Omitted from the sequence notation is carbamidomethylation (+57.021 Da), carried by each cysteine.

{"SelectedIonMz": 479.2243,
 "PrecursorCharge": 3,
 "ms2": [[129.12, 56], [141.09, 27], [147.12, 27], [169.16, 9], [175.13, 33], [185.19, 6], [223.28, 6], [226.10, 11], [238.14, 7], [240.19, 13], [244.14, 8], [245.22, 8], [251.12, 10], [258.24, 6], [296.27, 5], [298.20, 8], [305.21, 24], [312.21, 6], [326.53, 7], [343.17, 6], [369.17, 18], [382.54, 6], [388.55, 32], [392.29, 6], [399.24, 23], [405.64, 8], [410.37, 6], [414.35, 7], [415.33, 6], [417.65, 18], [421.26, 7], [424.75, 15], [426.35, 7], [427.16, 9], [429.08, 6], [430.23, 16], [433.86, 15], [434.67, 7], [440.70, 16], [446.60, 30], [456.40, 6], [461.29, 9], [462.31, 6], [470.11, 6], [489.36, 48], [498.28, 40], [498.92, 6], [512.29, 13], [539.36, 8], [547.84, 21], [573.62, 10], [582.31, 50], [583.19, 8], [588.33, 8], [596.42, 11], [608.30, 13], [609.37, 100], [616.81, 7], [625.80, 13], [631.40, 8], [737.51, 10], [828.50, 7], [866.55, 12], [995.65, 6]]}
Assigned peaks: {"312.21": "y2 +HR", "399.24": "y3 +S", "512.29": "y4 +L", "609.37": "y5 +P", "305.21": "y5++", "737.51": "y6 +K", "369.17": "y6++", "866.55": "y7 +E", "433.86": "y7++", "995.65": "y8 +E", "498.28": "y8++", "547.84": "y9++ +V", "424.75": "y7-H2O++", "489.36": "y8-H2O++", "625.80": "y11-H3PO4++", "244.14": "b3-H3PO4", "343.17": "b4-H3PO4", "147.12": "a2", "175.13": "y1 or b2", "388.55": "b11-H3PO4+++ or y10-H3PO4+++", "582.31": "b11-H3PO4++ or y10-H3PO4++", "446.60": "prec-H3PO4+++"}
Top hit: SSS[+79.9663]VEEKPLSHR
Conf.: 90%
Other contenders: SS[+79.9663]SVEEKPLSHR 5%
Positional isomers that this scan does not fully resolve.
Modifications: phosphorylation on S3; Molecular formula: C56H95N18O24P; Calculated mass: 1434.6504 Da; Precursor mass error: +0.5 ppm; Protein match: Serine/threonine-protein phosphatase 2A regulatory subunit B'' subunit alpha (PPP2R3A, Q06190); Position in protein: 179-190; Organism: Homo sapiens; Observed mass: 1434.651 Da

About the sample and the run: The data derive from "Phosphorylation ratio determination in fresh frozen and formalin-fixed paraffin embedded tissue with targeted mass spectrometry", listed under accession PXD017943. Sample source (organism): Homo sapiens. Experimental condition: material: fresh frozen brain tissue; clinical group: glioblastoma multiforme. MS/MS acquired on Orbitrap Fusion Lumos. Fragments were measured at unit resolution, so match them within 0.5 m/z.